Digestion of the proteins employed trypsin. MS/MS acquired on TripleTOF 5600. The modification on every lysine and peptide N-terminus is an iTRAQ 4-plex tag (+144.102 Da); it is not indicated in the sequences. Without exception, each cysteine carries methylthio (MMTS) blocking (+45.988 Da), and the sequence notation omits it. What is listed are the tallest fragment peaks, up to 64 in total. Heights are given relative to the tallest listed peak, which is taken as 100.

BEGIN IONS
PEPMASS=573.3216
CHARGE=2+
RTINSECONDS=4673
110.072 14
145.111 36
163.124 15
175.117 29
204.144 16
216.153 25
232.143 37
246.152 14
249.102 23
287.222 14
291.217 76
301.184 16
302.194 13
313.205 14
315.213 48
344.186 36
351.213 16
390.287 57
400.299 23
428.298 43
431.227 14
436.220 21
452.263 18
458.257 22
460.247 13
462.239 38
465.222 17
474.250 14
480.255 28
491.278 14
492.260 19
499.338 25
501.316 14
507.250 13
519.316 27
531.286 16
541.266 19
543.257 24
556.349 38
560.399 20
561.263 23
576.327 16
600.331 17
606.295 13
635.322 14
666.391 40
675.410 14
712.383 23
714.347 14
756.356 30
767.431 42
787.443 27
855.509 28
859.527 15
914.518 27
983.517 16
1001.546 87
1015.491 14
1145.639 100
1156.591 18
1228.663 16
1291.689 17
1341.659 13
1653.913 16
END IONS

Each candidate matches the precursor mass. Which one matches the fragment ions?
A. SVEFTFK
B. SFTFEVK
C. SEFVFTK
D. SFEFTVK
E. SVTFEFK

B

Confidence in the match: 99%
Fragment matches: 204.144 is a1 | 232.143 is b1 | 291.217 is y1 | 351.213 is a2 | 390.287 is y2 | 452.263 is a3 | 462.239 is b3-H2O | 480.255 is b3 | 501.316 is y3-H2O | 519.316 is y3 | 666.391 is y4 | 756.356 is b5 | 767.431 is y5 | 914.518 is y6 | 1145.639 is parent